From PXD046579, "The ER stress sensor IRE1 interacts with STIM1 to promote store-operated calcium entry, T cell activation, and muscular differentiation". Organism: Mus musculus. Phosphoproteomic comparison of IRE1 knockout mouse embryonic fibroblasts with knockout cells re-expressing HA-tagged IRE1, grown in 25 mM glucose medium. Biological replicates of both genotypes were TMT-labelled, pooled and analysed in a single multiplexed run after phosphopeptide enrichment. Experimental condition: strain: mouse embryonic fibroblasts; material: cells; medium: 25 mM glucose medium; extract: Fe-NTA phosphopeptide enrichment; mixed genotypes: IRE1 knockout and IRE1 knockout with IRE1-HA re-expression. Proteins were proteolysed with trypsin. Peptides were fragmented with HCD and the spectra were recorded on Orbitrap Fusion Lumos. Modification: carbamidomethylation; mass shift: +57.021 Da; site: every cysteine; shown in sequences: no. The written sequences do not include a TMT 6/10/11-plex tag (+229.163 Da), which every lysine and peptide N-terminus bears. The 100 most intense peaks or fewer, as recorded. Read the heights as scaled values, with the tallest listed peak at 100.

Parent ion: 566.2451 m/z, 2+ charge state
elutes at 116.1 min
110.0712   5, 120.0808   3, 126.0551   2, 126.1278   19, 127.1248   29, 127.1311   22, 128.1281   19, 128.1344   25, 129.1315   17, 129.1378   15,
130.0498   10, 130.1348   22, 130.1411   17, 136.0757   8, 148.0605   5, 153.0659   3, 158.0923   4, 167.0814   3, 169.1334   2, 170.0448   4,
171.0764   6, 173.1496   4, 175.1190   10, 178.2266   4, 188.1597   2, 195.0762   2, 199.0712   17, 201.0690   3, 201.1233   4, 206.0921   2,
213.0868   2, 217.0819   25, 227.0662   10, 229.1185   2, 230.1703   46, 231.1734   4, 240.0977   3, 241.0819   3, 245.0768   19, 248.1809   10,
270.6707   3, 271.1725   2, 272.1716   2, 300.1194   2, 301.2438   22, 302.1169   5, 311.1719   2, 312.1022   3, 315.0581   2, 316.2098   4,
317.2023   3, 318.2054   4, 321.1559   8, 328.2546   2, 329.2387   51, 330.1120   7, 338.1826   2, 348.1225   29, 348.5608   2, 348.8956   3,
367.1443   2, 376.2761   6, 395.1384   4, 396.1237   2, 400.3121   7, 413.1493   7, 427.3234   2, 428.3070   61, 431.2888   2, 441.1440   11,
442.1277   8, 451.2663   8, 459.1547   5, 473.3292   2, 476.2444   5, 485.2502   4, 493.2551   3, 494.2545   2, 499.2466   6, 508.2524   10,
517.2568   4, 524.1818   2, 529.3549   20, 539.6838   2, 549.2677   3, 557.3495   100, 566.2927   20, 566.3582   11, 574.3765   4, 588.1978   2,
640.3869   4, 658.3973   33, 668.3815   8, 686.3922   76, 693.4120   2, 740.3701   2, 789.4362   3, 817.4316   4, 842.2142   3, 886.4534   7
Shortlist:
#1 VVEEMS[Phospho]E, high
Mods: phosphorylation on S6
Chemical formula: C41[13C]4H76N8[15N]O20PS
Monoisotopic mass: 1130.4769 Da
Bonds covered: 6 of 6
Species: Mus musculus
Peak labels: reporter = 126.13 | reporter = 127.12 | reporter = 127.13 | reporter = 128.13 | reporter = 128.13 | reporter = 129.13 | reporter = 129.14 | y1-H2O+ = 130.05 | reporter = 130.13 | reporter = 130.14 | y1+ = 148.06 | internal VE-CO = 201.12 | y2-H3PO4+ = 217.08 | internal VE = 229.12 | whole tag = 230.17 | whole tag isotope = 231.17 | a1+ = 301.24 | y2+ = 315.06 | b1+ = 329.24 | y3-H3PO4+ = 348.12 | a2+ = 400.31 | b2+ = 428.31 | p-H3PO4++ = 517.26 | a3+ = 529.35 | b3+ = 557.35 | a4+ = 658.40 | b4-H2O+ = 668.38 | b4+ = 686.39 | a5+ = 789.44 | b5+ = 817.43 | b6-H3PO4+ = 886.45